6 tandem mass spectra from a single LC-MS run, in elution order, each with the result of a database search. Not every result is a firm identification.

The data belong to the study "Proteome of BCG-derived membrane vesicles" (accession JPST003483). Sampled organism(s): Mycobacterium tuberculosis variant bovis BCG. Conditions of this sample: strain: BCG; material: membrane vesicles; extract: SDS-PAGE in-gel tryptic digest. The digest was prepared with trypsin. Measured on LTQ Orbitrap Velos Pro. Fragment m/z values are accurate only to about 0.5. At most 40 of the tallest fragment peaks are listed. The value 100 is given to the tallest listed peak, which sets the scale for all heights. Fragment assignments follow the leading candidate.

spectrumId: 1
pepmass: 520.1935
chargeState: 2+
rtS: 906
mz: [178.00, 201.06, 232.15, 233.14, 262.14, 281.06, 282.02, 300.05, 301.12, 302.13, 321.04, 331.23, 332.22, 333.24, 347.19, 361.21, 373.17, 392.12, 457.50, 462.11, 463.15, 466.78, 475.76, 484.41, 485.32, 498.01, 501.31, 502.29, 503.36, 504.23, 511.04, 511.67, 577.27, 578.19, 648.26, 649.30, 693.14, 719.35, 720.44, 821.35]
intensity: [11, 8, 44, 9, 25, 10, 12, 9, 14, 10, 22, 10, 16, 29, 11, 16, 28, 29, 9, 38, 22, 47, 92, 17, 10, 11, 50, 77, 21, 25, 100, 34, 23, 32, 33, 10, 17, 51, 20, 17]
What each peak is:
347.19  y3
462.11  y4
577.27  y5
648.26  y6
719.35  y7
321.04  b2
392.12  b3
578.19  b5
693.14  b6
821.35  b7
475.76  b8++
201.06  y2-H2O
511.04  precursor-H2O++
649.30  y6 iso1
720.44  y7 iso1
Putative peptide: C[Carbamidomethyl]C[Carbamidomethyl]AADDKEA
Reliability: 99%
Error: -2.1 ppm
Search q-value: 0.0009
Source protein: Albumin (ALB, P02769)
Observed mass: 1038.372 Da
Order not shown by the fragments: none

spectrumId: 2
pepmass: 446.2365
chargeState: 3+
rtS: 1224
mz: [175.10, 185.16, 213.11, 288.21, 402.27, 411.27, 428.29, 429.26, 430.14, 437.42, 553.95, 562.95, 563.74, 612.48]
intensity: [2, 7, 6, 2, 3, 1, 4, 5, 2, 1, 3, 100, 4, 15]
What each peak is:
175.10  y1
288.21  y2
402.27  y3
562.95  y10++
612.48  y11++
213.11  b2
553.95  y10-H2O++
185.16  a2
Putative peptide: IVGAH[Carbamidomethyl]TDSPNLR
Reliability: 25%
Competing matches: IVGAHTD[Carbamidomethyl]SPNLR 5%
Observed mass: 1335.688 Da

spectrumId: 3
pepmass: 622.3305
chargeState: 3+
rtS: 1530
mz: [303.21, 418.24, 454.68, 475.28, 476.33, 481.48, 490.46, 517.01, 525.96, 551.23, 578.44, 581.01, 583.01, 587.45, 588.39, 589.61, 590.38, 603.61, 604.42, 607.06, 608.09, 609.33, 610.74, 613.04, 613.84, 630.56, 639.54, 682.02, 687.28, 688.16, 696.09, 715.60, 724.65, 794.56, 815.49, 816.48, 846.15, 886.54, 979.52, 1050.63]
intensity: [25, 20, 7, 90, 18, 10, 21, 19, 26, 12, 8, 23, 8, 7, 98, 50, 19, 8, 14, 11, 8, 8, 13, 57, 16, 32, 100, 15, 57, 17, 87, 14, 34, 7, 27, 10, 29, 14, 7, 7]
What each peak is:
303.21  y2
418.24  y3
475.28  y4
588.39  y5
687.28  y6
815.49  y7
886.54  y8
551.23  b5
454.68  b8++
979.52  b9
490.46  b9++
1050.63  b10
525.96  b10++
639.54  b12++
696.09  b13++
724.65  b14++
846.15  b16++
481.48  b9-H2O++
517.01  b10-H2O++
581.01  b11-H2O++
630.56  b12-H2O++
715.60  b14-H2O++
476.33  y4 iso1
688.16  y6 iso1
816.48  y7 iso1
Putative peptide: THQALTQQAAQVIGN[Deamidated]QR
Reliability: 80%
Competing matches: THQALTQQAAQVIGNQ[Deamidated]R 15%
Source protein: PspA protein (pspA, P9WHP5)
Observed mass: 1863.970 Da

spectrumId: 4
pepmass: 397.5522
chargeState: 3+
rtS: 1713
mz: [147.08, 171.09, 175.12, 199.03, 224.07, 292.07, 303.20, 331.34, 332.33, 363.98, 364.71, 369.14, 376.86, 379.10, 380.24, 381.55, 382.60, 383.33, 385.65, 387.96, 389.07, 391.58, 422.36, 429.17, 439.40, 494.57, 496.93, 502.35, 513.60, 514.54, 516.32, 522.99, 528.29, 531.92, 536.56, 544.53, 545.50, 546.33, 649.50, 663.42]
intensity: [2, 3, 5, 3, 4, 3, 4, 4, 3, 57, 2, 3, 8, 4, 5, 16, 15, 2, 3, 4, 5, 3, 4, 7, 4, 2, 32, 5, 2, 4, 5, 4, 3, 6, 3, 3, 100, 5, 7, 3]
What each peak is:
147.08  y1
331.34  y3
516.32  y4
663.42  y5
381.55  y6++
439.40  y7++
496.93  y8++
545.50  y9++
363.98  y9+++
199.03  b2
429.17  b4
528.29  b5
171.09  a2
Putative peptide: TPDDVFK[Carbamidomethyl]LAK
Reliability: 70%
Observed mass: 1189.635 Da

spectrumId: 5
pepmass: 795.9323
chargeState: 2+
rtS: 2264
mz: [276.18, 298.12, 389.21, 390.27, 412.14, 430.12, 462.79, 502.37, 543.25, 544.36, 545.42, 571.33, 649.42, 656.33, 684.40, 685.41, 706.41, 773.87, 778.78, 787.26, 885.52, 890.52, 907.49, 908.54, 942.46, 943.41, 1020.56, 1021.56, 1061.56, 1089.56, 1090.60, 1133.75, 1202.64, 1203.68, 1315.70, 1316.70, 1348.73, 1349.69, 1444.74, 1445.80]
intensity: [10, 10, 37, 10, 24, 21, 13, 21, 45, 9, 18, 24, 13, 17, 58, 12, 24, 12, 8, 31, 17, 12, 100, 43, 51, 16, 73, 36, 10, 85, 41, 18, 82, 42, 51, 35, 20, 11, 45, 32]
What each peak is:
276.18  y2
389.21  y3
502.37  y4
649.42  y5
706.41  y6
907.49  y8
1020.56  y9
1133.75  y10
571.33  b5
684.40  b6
885.52  b8
942.46  b9
1089.56  b10
1202.64  b11
1315.70  b12
1444.74  b13
890.52  y8-NH3
430.12  a4
656.33  a6
1061.56  a10
787.26  precursor-H2O++
390.27  y3 iso1
685.41  b6 iso1
908.54  y8 iso1
943.41  b9 iso1
1021.56  y9 iso1
1090.60  b10 iso1
1203.68  b11 iso1
1316.70  b12 iso1
1445.80  b13 iso1
Putative peptide: M[Oxidation]LT[Dehydrated]NLINSGFILEK
Reliability: 75%
Observed mass: 1589.850 Da

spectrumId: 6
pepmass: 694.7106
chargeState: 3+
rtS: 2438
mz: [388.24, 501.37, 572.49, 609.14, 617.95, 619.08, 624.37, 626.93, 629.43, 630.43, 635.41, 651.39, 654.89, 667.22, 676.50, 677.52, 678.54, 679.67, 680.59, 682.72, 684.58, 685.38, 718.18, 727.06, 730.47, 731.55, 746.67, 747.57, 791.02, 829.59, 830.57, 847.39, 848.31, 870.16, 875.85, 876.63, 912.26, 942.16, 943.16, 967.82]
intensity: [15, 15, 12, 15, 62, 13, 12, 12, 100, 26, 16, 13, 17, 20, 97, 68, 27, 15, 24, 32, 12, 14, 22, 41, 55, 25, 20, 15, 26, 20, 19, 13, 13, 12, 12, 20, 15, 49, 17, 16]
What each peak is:
388.24  y4
501.37  y5
572.49  y6
629.43  y7
730.47  y8
829.59  y9
942.16  y19++
626.93  b12++
676.50  b13++
727.06  b14++
791.02  b16++
847.39  b17++
875.85  b18++
685.38  b7-H2O
617.95  b12-H2O++
630.43  y7 iso1
731.55  y8 iso1
Putative peptide: VVTSTQSDIYSAVTGAIGALK picked at isotope +1
Reliability: 90%
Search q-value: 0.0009
Source protein: 2-methylcitrate synthase (prpC, I6Y9Q3)
Observed mass: 2081.110 Da (M+1 peak)
Order not shown by the fragments: T3-A12, A19-K21